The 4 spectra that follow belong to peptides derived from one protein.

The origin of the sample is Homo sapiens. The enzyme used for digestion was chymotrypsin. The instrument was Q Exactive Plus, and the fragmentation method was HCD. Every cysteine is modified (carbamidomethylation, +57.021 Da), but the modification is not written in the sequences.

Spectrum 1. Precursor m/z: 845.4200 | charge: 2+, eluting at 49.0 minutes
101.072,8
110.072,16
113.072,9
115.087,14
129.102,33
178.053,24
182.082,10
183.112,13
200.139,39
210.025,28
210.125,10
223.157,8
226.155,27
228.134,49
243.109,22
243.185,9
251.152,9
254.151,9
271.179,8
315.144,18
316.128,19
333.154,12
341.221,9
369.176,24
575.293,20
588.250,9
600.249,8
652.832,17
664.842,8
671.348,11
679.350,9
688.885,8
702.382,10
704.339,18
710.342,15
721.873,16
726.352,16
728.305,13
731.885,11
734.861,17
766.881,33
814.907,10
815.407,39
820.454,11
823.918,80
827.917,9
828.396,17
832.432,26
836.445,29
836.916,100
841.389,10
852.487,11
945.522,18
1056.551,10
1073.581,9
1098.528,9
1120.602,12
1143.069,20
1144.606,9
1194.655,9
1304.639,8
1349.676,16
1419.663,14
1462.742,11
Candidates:
- R[Deamidated]LDCAQLKEKNQW 0.90
Interpreted peaks:
333.154: y2
575.293: y4
704.339: y5
832.432: y6
945.522: y7
1073.581: y8
1144.606: y9
1304.639: y10
652.832: y10++
1419.663: y11
710.342: y11++
766.881: y12++
271.179: b2
679.350: b11++
315.144: y2-H2O
316.128: y2-NH3
815.407: y6-NH3
1056.551: y8-NH3
254.151: b2-NH3
369.176: b3-NH3
600.249: b5-NH3
728.305: b6-NH3
841.389: b7-NH3
1098.528: b9-NH3
734.861: b12-NH3++
243.185: a2
836.916: parent-NH3++
243.109: int. NQ
101.072: imm. Q

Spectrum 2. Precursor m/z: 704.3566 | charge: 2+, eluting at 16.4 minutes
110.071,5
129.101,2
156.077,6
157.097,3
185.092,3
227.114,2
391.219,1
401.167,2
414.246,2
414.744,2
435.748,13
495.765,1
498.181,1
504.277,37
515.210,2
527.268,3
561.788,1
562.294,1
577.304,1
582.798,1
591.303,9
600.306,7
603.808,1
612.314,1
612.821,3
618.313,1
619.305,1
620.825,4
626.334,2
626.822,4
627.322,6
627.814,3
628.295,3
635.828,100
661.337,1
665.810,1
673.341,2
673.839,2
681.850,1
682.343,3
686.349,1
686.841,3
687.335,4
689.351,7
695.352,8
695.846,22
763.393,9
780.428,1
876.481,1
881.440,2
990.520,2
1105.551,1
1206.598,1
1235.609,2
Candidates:
- SPTDNLPRGSRAH 0.99
Interpreted peaks:
156.077: y1
227.114: y2
527.268: y5
780.428: y7
504.277: y9++
561.788: y10++
612.314: y11++
185.092: b2
401.167: b4
515.210: b5
628.295: b6
881.440: b8
591.303: b11++
626.822: b12++
763.393: y7-NH3
876.481: y8-NH3
990.520: y9-NH3
495.765: y9-NH3++
1105.551: y10-NH3
1206.598: y11-NH3
603.808: y11-NH3++
498.181: b5-NH3
1235.609: b12-NH3
618.313: b12-NH3++
157.097: a2
695.352: parent-H2O++
695.846: parent-NH3++
110.071: imm. H
562.294: y10++ isotope
627.322: b12++ isotope

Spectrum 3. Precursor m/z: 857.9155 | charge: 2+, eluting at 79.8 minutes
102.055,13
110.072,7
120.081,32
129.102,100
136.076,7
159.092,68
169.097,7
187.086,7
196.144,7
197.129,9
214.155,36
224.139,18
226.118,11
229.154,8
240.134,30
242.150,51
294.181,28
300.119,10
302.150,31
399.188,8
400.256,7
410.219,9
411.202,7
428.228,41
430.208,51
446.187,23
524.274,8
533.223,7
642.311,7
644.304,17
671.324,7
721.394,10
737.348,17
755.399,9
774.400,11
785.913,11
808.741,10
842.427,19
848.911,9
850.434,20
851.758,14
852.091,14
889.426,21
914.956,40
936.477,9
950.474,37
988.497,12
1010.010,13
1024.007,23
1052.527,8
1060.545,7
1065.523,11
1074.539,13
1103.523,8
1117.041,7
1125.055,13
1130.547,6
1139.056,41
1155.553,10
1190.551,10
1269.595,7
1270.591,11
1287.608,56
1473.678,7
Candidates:
- QLWPSDVDKLSPTDN 0.99
Interpreted peaks:
446.187: y4
533.223: y5
774.400: y7
889.426: y8
988.497: y9
1103.523: y10
1190.551: y11
1287.608: y12
644.304: y12++
1473.678: y13
737.348: y13++
242.150: b2
428.228: b3
1269.595: y12-H2O
1270.591: y12-NH3
224.139: b2-H2O
410.219: b3-H2O
411.202: b3-NH3
214.155: a2
848.911: parent-H2O++
300.119: int. PSD
399.188: int. PSDV
642.311: int. PSDVDK
159.092: imm. W

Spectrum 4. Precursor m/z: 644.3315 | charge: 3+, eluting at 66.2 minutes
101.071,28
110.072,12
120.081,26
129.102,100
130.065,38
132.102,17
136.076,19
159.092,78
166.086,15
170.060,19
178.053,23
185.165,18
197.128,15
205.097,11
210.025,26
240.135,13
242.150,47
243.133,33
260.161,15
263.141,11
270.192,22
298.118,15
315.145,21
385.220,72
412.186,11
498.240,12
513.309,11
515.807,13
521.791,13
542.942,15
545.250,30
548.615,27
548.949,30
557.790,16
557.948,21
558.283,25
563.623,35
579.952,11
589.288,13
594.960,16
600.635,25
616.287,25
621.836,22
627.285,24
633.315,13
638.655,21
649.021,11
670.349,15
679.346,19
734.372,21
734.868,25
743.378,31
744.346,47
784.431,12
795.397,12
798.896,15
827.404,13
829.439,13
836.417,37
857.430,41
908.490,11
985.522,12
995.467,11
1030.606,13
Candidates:
- RLDCAQLKEKN[Deamidated]QWQL 0.95
Interpreted peaks:
132.102: y1
260.161: y2
270.192: b2
385.220: b3
545.250: b4
616.287: b5
744.346: b6
857.430: b7
985.522: b8
557.790: b9++
621.836: b10++
679.346: b11++
743.378: b12++
836.417: b13++
242.150: y2-H2O
243.133: y2-NH3
670.349: b11-H2O++
734.372: b12-H2O++
734.868: b12-NH3++
827.404: b13-H2O++
829.439: a7
638.655: parent-NH3+++
315.145: int. QW
101.071: imm. Q
159.092: imm. W

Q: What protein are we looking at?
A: 2',3'-cyclic-nucleotide 3'-phosphodiesterase (CNP, P09543).

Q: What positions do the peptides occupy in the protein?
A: RLDCAQLKEKNQW (155-167), RLDCAQLKEKNQWQL (155-169), QLWPSDVDKLSPTDN (308-322), SPTDNLPRGSRAH (318-330).

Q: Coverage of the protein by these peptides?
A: In residues: 38 of 421, or 9%.